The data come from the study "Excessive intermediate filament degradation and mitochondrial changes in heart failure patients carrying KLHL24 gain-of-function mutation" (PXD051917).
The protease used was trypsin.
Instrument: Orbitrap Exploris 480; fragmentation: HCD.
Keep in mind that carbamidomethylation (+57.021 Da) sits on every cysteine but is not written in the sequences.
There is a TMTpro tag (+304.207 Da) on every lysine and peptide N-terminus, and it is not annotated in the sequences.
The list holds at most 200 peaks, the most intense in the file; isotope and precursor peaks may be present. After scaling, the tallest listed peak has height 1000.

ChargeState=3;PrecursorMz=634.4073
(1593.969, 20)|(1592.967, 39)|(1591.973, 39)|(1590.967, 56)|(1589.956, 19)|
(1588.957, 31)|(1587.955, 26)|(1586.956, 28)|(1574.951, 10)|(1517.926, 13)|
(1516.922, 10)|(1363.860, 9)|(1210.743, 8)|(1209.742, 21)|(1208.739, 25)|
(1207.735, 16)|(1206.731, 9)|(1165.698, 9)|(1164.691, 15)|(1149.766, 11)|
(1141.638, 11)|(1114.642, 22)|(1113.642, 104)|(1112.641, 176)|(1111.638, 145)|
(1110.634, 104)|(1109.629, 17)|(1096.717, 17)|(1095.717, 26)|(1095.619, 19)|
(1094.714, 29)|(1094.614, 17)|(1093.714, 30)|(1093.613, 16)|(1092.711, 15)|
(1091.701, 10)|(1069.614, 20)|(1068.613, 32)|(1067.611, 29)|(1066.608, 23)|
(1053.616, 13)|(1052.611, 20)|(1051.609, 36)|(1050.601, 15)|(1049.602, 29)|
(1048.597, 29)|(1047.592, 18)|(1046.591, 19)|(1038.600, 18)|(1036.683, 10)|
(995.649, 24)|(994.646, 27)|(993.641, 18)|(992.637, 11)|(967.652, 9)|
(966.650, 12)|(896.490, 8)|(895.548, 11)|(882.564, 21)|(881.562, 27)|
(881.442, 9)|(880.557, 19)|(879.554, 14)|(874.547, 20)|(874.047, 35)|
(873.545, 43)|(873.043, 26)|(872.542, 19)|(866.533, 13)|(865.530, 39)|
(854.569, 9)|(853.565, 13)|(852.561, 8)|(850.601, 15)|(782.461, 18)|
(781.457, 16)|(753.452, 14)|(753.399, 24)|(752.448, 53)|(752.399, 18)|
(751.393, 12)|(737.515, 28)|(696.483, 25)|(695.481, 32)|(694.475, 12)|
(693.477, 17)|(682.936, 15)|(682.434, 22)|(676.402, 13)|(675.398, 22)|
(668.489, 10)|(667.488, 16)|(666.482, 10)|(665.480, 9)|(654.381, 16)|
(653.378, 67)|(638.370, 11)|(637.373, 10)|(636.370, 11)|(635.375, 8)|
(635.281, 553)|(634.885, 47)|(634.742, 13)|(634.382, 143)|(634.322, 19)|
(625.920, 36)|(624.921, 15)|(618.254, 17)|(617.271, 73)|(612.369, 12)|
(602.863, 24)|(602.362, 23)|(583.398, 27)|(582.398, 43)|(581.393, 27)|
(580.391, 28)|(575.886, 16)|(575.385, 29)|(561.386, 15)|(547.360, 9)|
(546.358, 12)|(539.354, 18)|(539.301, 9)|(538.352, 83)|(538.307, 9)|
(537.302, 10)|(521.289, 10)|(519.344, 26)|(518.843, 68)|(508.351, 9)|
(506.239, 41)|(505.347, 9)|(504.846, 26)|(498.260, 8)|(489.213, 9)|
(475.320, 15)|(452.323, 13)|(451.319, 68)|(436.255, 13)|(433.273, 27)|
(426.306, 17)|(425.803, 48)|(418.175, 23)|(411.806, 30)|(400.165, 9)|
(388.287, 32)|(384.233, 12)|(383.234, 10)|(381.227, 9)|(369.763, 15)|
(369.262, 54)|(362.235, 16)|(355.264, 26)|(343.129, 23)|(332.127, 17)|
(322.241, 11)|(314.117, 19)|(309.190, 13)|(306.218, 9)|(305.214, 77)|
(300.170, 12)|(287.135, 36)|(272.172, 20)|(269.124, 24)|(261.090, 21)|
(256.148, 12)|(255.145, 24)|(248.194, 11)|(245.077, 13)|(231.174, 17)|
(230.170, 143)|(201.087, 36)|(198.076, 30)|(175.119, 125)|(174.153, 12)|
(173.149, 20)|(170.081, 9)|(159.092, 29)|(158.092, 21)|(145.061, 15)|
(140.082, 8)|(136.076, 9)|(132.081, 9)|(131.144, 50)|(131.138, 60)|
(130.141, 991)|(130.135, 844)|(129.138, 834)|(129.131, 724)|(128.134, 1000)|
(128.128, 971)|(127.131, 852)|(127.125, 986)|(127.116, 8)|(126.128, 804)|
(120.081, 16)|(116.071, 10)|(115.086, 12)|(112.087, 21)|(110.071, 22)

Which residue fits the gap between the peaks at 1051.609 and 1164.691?
It works out to 113.082, which fits leucine or isoleucine (L/I) (residue mass 113.084).

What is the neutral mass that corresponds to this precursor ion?
With 1.00728 as the proton mass, (m/z − 1.00728) × 3 = 1900.200 Da.

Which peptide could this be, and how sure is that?
KIWLVDSK, probability 99%

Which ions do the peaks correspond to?
126.128 reporter | 127.125 reporter | 127.131 reporter | 128.128 reporter | 128.134 reporter | 129.131 reporter | 129.138 reporter | 130.135 reporter | 130.141 reporter | 131.138 reporter | 131.144 reporter | 159.092 imm(W) | 305.214 whole tag | 306.218 whole tag isotope | 369.262 b_1 2+ | 369.763 b_1 2+ isotope | 425.803 b_2 2+ | 426.306 b_2 2+ isotope | 433.273 y_5 2+ | 451.319 y_1 | 452.323 y_1 isotope | 518.843 b_3 2+ | 519.344 b_3 2+ isotope | 538.352 y_2 | 539.354 y_2 isotope | 575.385 b_4 2+ | 575.886 b_4 2+ isotope | 624.921 b_5 2+ | 653.378 y_3 | 654.381 y_3 isotope | 682.434 b_6 2+ | 682.936 b_6 2+ isotope | 737.515 b_1 | 752.448 y_4 | 753.452 y_4 isotope | 850.601 b_2 | 865.530 y_5 | 866.533 y_5 isotope | 1036.683 b_3 | 1051.609 y_6 | 1052.611 y_6 isotope | 1053.616 y_6 2nd isotope | 1149.766 b_4 | 1164.691 y_7 | 1165.698 y_7 isotope | 1363.860 b_6

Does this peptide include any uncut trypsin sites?
After K1; 1 in total.

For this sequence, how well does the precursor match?
Theory gives m/z 634.4062; the error is then +1.7 ppm.

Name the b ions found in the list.
b1, b2, b3, b4, b5 and b6.

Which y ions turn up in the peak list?
y1, y2, y3, y4, y5, y6 and y7.